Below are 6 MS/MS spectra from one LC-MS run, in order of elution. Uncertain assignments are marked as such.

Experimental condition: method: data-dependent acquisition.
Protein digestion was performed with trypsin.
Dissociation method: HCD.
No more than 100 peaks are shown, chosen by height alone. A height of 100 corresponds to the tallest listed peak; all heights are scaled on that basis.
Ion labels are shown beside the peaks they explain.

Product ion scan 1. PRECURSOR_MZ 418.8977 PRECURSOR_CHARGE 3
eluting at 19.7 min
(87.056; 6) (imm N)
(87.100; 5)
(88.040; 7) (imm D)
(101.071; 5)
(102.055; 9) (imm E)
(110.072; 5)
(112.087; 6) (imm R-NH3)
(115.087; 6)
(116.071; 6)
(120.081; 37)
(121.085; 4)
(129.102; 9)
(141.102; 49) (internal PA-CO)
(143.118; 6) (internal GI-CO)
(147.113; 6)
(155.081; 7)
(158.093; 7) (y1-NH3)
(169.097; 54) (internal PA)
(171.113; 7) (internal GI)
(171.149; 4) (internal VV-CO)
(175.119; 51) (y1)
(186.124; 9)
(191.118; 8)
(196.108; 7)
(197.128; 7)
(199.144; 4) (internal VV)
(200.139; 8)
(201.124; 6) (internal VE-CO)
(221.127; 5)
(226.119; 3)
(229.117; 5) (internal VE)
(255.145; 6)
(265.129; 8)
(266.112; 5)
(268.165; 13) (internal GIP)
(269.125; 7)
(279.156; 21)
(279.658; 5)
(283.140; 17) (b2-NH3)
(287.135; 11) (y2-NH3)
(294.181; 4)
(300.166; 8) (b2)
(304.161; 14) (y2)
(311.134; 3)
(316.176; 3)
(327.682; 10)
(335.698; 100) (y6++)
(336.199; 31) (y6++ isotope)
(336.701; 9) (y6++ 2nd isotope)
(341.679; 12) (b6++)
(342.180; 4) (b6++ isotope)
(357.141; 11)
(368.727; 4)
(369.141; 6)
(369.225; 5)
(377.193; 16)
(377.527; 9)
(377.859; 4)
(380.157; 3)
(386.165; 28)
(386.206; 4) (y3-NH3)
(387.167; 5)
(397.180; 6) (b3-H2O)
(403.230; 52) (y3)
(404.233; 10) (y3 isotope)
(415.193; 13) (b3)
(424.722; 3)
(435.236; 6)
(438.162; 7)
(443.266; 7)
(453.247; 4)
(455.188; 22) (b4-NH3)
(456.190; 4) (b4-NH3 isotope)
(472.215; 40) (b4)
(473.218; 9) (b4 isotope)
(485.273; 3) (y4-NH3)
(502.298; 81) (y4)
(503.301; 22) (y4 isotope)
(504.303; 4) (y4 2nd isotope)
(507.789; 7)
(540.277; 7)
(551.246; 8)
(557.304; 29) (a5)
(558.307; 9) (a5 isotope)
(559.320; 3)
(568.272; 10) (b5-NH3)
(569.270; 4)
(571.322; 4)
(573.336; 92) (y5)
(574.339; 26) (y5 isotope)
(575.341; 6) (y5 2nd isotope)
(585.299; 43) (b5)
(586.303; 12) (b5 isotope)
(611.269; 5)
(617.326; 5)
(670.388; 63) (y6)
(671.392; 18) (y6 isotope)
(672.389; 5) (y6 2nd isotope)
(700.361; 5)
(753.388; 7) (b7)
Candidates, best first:
1) (+57.02)-NKDGIPAVVER	75%
2) NK(+57.02)DGIPAVVER	15%
The doubt is over which residue is modified.
Precursor neutral mass: 1253.671 Da

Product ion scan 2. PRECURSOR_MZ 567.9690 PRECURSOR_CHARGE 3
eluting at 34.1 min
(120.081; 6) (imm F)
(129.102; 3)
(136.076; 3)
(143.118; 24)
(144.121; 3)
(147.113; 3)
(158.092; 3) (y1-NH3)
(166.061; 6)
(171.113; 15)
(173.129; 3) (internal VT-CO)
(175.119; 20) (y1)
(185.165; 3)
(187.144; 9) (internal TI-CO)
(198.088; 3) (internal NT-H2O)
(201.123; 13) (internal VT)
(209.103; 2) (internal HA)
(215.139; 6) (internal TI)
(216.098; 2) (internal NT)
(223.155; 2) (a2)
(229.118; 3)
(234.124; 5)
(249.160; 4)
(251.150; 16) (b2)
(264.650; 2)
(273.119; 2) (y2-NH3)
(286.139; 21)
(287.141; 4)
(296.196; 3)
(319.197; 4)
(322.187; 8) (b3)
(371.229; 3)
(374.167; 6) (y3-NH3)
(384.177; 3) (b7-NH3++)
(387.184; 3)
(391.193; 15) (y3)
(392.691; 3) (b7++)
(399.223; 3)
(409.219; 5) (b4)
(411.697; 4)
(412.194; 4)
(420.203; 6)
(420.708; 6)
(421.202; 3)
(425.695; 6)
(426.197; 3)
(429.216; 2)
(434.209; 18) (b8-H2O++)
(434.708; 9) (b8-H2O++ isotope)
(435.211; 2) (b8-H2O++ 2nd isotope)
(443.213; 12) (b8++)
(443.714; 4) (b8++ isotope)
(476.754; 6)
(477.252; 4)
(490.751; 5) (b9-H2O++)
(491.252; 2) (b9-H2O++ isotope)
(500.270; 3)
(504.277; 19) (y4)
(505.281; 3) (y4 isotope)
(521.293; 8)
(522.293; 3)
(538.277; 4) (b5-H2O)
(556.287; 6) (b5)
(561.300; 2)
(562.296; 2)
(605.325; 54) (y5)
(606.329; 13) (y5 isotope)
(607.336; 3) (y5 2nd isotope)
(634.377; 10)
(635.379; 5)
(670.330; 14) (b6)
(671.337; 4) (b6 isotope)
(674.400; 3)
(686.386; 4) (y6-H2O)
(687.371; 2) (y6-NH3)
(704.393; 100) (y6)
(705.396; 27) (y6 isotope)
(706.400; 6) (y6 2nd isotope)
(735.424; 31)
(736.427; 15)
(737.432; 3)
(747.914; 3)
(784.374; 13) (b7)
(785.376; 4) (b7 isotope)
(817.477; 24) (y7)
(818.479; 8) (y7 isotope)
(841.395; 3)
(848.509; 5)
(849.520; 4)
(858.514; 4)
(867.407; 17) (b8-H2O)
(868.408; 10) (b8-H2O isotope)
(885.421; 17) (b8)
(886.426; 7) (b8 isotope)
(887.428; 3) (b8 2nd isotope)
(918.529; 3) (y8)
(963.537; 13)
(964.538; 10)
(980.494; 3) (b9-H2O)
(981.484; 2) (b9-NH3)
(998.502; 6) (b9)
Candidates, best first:
1) IHASFNNTIVTITDR	99%
Mass error: +0.3 ppm
Precursor neutral mass: 1700.885 Da
Termini: one end was not made by the enzyme
Order not shown by the fragments: I1-H2, T13-D14

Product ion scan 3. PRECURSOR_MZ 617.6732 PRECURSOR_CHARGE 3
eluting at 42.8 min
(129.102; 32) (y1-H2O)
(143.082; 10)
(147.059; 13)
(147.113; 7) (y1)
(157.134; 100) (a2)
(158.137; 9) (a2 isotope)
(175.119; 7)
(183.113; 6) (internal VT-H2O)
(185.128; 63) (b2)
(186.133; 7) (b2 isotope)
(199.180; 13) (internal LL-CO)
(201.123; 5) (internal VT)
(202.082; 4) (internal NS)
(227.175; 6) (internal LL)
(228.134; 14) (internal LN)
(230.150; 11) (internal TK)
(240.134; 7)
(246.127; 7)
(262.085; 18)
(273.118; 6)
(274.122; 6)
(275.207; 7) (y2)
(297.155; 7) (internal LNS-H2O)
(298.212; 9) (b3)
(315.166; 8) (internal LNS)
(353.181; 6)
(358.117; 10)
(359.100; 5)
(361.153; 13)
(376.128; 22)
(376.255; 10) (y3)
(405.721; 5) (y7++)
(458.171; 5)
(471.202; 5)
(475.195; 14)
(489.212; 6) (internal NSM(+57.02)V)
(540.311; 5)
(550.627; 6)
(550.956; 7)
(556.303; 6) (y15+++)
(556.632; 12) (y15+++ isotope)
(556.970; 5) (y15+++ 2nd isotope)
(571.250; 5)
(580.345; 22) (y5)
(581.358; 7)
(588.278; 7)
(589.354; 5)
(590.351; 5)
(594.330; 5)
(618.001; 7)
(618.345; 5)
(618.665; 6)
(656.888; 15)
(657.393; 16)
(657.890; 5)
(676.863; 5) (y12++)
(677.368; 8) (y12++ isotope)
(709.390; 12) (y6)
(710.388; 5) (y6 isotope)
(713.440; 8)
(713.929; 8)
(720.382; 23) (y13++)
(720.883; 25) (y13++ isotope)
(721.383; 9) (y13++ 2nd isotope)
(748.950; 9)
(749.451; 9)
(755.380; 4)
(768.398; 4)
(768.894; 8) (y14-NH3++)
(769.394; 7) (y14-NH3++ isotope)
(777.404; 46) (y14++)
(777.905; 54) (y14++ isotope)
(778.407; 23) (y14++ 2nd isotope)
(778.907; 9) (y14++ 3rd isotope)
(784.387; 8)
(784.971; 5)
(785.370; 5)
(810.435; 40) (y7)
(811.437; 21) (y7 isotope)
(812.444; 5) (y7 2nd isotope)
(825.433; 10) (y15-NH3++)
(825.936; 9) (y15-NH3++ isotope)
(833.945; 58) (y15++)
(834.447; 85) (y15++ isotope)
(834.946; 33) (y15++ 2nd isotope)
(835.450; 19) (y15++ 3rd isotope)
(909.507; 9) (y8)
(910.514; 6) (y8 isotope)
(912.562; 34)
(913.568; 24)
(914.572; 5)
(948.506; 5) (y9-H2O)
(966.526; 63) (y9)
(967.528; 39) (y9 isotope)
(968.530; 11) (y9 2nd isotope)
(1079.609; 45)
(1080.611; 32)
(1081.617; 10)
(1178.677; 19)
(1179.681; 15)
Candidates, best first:
1) ALLNSM(+57.02)VVGVTEGFTKK	75%
Precursor neutral mass: 1849.998 Da

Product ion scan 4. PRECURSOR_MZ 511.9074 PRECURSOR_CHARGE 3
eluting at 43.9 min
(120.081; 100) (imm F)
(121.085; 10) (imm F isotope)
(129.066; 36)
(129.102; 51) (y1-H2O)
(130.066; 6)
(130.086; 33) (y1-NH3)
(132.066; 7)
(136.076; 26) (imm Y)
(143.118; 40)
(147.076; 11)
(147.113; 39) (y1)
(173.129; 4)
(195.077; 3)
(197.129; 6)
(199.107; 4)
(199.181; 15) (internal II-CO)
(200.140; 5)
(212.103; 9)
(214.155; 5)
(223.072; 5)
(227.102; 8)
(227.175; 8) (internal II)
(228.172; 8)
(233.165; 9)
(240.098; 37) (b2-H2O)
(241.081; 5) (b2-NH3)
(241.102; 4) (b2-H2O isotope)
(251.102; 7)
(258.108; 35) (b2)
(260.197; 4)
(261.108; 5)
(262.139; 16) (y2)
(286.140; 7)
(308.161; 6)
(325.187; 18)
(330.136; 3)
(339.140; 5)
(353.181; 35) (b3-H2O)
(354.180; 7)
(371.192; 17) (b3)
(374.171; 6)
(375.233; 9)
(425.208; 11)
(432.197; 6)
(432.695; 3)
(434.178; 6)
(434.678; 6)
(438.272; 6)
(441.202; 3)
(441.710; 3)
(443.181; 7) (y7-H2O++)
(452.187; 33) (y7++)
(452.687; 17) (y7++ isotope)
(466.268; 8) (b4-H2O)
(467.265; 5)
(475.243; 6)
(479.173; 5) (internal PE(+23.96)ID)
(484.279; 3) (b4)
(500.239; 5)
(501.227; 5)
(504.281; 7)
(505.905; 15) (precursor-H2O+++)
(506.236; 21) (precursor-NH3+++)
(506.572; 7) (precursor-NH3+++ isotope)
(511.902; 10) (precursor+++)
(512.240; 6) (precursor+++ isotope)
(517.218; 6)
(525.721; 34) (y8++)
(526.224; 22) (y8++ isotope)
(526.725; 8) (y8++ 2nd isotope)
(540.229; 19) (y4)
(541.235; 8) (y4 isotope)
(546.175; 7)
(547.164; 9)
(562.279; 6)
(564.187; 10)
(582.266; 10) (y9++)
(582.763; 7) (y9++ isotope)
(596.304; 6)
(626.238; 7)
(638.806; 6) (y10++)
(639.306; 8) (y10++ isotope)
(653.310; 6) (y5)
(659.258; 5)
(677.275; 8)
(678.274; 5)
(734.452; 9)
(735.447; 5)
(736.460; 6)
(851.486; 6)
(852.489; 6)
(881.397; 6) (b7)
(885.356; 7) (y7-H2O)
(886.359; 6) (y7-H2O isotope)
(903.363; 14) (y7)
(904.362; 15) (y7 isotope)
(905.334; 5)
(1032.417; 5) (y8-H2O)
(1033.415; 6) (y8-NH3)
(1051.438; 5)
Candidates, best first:
1) EQIIFPEIDYDK plus an aluminium ion in place of three protons (+23.958 Da), site not determined	90%
Precursor neutral mass: 1532.700 Da

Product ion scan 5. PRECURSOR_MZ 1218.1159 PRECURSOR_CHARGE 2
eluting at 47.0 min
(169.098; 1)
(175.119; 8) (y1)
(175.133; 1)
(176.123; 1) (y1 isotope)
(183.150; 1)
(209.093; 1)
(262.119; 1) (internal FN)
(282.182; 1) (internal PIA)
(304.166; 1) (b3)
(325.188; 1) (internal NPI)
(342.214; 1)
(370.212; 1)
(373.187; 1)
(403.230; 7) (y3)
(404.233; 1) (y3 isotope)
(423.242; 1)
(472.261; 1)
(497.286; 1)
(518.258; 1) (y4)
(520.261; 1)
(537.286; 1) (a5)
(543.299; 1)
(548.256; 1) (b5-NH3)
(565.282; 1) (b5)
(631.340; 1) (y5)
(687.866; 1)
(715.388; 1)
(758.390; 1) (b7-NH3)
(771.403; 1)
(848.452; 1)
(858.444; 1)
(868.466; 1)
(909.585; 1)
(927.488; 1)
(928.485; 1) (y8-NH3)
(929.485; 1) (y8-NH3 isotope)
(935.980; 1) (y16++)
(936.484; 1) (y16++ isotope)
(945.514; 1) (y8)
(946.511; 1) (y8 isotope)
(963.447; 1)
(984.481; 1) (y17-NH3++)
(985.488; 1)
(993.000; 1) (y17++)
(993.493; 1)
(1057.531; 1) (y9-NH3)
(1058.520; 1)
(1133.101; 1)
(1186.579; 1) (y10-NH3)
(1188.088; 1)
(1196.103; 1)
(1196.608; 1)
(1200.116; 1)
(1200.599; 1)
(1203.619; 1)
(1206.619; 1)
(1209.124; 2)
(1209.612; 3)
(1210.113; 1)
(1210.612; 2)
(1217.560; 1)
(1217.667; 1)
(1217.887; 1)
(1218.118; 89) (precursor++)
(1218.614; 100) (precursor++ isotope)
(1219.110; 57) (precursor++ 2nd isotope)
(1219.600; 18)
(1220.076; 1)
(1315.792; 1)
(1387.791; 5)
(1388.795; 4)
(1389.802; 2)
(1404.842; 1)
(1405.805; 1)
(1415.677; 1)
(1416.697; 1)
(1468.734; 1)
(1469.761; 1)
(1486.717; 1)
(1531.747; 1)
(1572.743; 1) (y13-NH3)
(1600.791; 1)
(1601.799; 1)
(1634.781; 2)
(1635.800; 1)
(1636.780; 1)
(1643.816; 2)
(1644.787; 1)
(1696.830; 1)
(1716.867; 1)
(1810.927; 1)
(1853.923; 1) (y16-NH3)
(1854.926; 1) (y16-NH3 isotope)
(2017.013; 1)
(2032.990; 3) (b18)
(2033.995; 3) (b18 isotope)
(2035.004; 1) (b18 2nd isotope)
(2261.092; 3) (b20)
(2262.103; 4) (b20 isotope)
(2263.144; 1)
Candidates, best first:
1) VGFFNPIASEK(+42.01)EEGTRLDLDR	90%
Mass error: +1.8 ppm
Precursor neutral mass: 2434.217 Da
Order not shown by the fragments: V1-F3, P6-E13, G14-R16, L19-D20

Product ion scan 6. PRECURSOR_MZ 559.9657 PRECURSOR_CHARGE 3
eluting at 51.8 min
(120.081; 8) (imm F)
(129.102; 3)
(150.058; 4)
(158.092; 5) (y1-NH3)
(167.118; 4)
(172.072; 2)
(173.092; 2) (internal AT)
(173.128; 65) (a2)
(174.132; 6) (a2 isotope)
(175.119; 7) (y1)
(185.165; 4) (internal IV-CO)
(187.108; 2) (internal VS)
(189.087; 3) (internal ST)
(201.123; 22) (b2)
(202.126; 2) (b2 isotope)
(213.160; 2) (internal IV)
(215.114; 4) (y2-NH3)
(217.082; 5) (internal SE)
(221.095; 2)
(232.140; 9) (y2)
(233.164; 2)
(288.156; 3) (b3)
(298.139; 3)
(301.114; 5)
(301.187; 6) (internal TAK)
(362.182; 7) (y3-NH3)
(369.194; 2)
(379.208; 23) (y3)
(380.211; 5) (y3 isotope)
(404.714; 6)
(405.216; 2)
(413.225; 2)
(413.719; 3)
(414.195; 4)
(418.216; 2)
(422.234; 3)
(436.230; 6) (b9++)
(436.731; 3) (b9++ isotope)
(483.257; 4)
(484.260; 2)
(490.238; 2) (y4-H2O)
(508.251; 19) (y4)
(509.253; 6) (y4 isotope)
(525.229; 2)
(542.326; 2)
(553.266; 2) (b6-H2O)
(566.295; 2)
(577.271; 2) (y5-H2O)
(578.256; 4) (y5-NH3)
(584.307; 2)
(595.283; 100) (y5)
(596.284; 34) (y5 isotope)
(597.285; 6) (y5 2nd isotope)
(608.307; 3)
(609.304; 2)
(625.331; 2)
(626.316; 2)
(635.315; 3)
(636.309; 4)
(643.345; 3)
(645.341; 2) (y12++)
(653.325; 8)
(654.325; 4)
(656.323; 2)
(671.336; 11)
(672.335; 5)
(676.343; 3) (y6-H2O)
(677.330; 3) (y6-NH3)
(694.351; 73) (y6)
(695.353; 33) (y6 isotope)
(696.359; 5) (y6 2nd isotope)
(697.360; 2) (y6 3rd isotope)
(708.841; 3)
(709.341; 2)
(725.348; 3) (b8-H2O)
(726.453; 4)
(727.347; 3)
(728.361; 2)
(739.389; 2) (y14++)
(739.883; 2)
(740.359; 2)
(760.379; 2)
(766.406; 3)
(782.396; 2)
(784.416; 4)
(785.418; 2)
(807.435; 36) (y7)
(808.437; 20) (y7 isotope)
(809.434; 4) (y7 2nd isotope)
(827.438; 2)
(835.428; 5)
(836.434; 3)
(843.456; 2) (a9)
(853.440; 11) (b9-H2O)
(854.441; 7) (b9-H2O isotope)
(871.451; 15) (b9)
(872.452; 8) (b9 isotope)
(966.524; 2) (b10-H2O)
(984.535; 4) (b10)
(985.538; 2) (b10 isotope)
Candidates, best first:
1) SLSTE(-18.01)ATAKIVSEFGR	55%
2) SLSTEAT(-18.01)AKIVSEFGR	15%
3) SLST(-18.01)EATAKIVSEFGR	5%
The doubt is over which residue is modified.
Precursor neutral mass: 1676.875 Da